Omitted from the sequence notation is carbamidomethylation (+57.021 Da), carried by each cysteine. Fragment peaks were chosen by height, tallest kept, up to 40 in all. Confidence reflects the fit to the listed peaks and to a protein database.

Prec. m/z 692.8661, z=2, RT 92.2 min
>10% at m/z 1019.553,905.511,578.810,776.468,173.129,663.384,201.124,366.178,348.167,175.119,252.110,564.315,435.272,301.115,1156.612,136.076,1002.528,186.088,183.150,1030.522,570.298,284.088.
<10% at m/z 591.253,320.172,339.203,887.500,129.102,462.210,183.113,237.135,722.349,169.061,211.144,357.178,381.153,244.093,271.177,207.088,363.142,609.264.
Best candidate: EVHNELVEFLR
Conf.: high, 99%
Next best: n/a
Mods: none | Precursor mass error: +2.2 ppm | From protein: NH(3)-dependent NAD(+) synthetase (nadE, Q8REA7) | Protein positions: 10-20 | Taxon: Fusobacterium nucleatum | Precursor neutral mass: 1383.718 Da | Order not shown by the fragments: E1-V2, F9-L10
Peak assignments:
175.119  y1
201.124  a2
237.135  int. VH
244.093  int. NE
252.110  int. HN
271.177  y2-17
348.167  b3-18
357.178  int. NEL
363.142  int. HNE-18
366.178  b3
381.153  int. HNE
435.272  y3
462.210  b4-18
564.315  y4
570.298  y9-17^2
578.810  y9^2
591.253  b5-18
609.264  b5
663.384  y5
722.349  b6
776.468  y6
887.500  y7-18
905.511  y7
1002.528  y8-17
1019.553  y8
1156.612  y9

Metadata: The sample was obtained from Fusobacterium nucleatum subsp. nucleatum ATCC 23726. Digestion enzyme: trypsin. Instrument used: Orbitrap Fusion. Fragmentation used: HCD.